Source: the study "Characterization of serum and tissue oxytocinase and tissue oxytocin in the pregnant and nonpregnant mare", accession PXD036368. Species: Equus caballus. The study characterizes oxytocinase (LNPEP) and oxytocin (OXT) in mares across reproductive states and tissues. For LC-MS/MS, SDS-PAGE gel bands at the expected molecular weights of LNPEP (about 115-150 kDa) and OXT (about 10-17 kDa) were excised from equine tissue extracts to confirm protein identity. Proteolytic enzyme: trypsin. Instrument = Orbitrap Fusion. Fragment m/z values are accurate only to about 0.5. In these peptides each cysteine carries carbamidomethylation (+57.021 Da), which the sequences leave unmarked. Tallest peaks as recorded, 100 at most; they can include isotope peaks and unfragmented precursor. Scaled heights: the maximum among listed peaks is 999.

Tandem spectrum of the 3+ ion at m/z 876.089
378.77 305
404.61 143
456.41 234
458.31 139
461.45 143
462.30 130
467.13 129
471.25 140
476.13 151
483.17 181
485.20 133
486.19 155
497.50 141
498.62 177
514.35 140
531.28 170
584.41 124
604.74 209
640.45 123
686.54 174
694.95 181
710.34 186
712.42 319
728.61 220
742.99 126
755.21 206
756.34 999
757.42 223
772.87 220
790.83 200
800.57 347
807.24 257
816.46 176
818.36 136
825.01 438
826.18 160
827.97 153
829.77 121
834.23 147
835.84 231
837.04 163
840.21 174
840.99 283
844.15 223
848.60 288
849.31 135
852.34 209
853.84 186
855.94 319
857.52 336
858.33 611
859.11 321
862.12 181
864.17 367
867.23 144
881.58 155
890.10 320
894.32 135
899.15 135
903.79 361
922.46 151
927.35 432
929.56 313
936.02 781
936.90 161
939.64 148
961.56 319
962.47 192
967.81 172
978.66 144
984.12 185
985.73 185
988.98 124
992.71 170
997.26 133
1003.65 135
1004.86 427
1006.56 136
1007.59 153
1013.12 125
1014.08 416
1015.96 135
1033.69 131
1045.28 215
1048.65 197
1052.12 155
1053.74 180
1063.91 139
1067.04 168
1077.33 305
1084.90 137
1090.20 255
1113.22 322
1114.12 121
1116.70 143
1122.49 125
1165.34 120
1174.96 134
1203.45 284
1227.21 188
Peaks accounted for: y6++ (378.77), y4+ (531.28), y12++ (712.42), y6+ (756.34), y6+ 13C (757.42), b15-H2O++ (825.01), y15++ (890.10), b17++ (936.02), y16++ (939.64), y17++ (1013.12), b19++ (1048.65), y18++ (1077.33), y19++ (1113.22), b11+ (1203.45)
Sequence: NSSLAEFVQNLSQTM(ox)GFPQDQIR (firm, 99%)
Modifications: oxidation on M15
Molecular formula: C112H176N32O39S
Calculated monoisotopic mass: 2625.2493 Da
Explained intensity: 23%
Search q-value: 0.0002
Organism: Equus caballus
Measured neutral mass: 2625.245 Da